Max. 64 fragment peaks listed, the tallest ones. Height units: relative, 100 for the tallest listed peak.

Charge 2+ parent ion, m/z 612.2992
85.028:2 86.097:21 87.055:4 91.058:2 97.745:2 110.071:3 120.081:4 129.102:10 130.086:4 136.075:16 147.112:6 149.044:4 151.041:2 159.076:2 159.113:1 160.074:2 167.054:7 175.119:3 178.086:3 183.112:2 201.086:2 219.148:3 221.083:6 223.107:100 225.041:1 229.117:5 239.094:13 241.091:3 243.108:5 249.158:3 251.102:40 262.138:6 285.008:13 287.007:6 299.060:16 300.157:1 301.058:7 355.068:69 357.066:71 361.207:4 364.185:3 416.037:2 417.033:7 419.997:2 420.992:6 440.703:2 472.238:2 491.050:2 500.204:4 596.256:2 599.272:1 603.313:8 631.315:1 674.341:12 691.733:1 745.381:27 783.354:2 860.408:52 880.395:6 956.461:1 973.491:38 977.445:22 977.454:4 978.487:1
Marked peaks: y1 +K 147.112, y2 +D 262.138, y3 +V 361.207, y5 +NQ 603.313, y6 +A 674.341, y7 +A 745.381, y8 +D 860.408, y9 +L 973.491, b2 +SY 251.102, b3 +L 364.185, y1-H2O 129.102, y1-NH3 130.086, y4-NH3 472.238, y9-NH3 956.461, a2 223.107, internal LD 229.117, internal NQ 243.108, internal LDA 300.157, immonium L/I 86.097, immonium N 87.055, immonium Y 136.075
Top hit: SYLDAANQVDK
Confidence: high, 99%
Chemical formula: C52H82N14O20; Monoisotopic mass: 1222.5830 Da; Matched intensity: 53%; Bonds covered: 8 of 10; Order taken from the database: S1-Y2, N7-Q8

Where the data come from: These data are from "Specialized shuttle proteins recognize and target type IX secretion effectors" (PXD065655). Species: Flavobacterium johnsoniae. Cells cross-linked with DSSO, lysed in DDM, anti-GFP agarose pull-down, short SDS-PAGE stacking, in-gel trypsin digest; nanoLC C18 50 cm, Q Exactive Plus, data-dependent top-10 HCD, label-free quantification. Sample conditions: strain: CJ1827 (streptomycin-resistant derivative of ATCC 17061); material: cell lysate; medium: Casitone Yeast Extract (CYE); extract: anti-GFP co-immunoprecipitation after DSSO cross-linking. Proteins were proteolysed with trypsin. Instrument for these spectra: Q Exactive Plus. These are deconvoluted peaks, so an ion of higher charge, the precursor included, can appear at its 1+ m/z.